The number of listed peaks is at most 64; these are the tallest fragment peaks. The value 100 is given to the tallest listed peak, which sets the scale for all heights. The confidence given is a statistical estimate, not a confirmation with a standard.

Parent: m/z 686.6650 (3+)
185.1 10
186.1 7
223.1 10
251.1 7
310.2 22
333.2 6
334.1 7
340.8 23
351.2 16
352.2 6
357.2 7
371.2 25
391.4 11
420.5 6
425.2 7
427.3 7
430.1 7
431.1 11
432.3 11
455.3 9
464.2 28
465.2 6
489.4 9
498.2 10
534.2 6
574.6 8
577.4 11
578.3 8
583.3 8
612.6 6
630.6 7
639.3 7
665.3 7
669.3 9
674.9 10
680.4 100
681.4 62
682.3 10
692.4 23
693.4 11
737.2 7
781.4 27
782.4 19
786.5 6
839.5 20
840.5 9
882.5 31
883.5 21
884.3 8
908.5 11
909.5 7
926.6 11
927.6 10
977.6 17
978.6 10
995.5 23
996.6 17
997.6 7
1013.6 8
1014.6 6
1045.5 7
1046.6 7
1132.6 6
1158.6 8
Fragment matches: 310.2 y2+, 425.2 y3+, 583.3 y5+, 680.4 y6+, 340.8 y6++, 781.4 y7+, 391.4 y7++, 882.5 y8+, 1045.5 y9+, 1132.6 y10+, 351.2 b3+, 464.2 b4+, 577.4 b5+, 692.4 b6+, 839.5 b7+, 420.5 b7++, 926.6 b8+, 1013.6 b9+, 639.3 b11++, 674.9 y12-H2O++, 333.2 b3-H2O+, 334.1 b3-NH3+, 908.5 b8-H2O+, 995.5 b9-H2O+, 1158.6 b10-H2O+, 465.2 b4+ iso1, 693.4 b6+ iso1, 840.5 b7+ iso1, 883.5 y8+ iso1, 996.6 b9-H2O+ iso1, 1014.6 b9+ iso1
Best candidate: NVHIIDFSSYTTPGTDYK
Assignment confidence: almost certain, 99%
Chemical formula: C93H136N22O31 | Mass error: -0.5 ppm | Matched intensity: 59% | Bonds covered: 13 of 17 | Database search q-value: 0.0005 | Specificity: one end was not made by the enzyme | Residues the ladder does not order: N1-H3, G14-T15, Y17-K18

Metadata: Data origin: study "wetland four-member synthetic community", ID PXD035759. A four-species synthetic wetland community (cellulolytic fermenter, sulfate reducer, hydrogenotrophic and acetoclastic methanogens) was grown on cellulose for 7 days, with or without daily sulfate addition, to study cross-feeding and the response to sulfate intrusion. Digestion protease: trypsin. The measurements used LTQ Orbitrap Elite as the mass spectrometer and HCD for fragmentation. Fragment masses are of low resolution, good to about 0.5 m/z.